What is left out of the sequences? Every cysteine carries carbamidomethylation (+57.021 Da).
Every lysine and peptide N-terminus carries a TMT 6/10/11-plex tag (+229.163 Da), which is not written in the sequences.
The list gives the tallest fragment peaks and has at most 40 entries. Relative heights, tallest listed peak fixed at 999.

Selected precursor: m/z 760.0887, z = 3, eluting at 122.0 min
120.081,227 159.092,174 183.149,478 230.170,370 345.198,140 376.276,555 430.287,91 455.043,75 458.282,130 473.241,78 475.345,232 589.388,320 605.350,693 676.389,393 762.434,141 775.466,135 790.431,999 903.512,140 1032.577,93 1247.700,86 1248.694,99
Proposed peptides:
- DLFANLQPIFDWNVK (confidence 0.99)
PTMs: only the fixed ones | Theoretical neutral mass: 2277.2563 Da | Mass error: -5.3 ppm | Explained intensity: 89% | Cleavages seen: 11 of 14 | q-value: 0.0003 | Source protein: Signal peptidase complex subunit 3 (spcs3, Q6NWJ2) | Measured neutral mass: 2277.244 Da | Termini: one end was not made by the enzyme
Peak labels:
  120.081 immonium F
  159.092 immonium W
  230.170 intact tag
  345.198 b1
  376.276 y1
  430.287 a2
  458.282 b2
  473.241 internal PIFD
  475.345 y2
  589.388 y3
  605.350 b3
  676.389 b4
  762.434 a5
  775.466 y4
  790.431 b5
  903.512 b6
  1247.700 y8
  1248.694 y8 M+1

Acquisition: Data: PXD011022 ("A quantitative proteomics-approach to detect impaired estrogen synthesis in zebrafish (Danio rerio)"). Derived from Danio rerio. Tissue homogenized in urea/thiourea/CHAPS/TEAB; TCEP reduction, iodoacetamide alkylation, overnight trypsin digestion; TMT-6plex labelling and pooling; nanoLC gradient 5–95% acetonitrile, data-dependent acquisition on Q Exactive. The sample: material: liver; time: 21 days exposure. Digestion: trypsin. Data were collected on Q Exactive.